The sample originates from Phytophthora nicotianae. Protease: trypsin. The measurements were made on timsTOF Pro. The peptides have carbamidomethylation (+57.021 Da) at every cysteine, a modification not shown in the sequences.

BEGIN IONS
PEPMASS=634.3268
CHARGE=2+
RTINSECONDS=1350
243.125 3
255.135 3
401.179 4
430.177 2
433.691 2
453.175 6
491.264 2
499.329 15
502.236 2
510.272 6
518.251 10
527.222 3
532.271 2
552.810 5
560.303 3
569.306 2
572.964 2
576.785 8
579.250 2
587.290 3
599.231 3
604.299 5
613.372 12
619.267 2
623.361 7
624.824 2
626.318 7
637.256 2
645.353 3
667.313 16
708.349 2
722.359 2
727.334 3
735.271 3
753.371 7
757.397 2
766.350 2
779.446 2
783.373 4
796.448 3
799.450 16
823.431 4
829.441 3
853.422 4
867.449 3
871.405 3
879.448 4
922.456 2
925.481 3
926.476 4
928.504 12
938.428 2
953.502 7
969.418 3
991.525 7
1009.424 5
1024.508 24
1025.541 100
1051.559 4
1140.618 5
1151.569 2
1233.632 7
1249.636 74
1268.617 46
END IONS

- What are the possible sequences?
  QNPEWNPAALK [99%]

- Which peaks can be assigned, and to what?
  430.18 int(EWN), 499.33 y5, 613.37 y6, 799.45 y7, 928.50 y8, 1025.54 y9

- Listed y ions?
  y5, y6, y7, y8 and y9.

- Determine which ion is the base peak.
  The peak at m/z 1025.541 is assigned to y9, which represents the last 9 residues (PEWNPAALK), charge 1+.

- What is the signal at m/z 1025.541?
  The peak at m/z 1025.541 comes from y9, that is, the last 9 residues (PEWNPAALK), charge 1+.

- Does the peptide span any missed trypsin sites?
  Missed cleavages: none.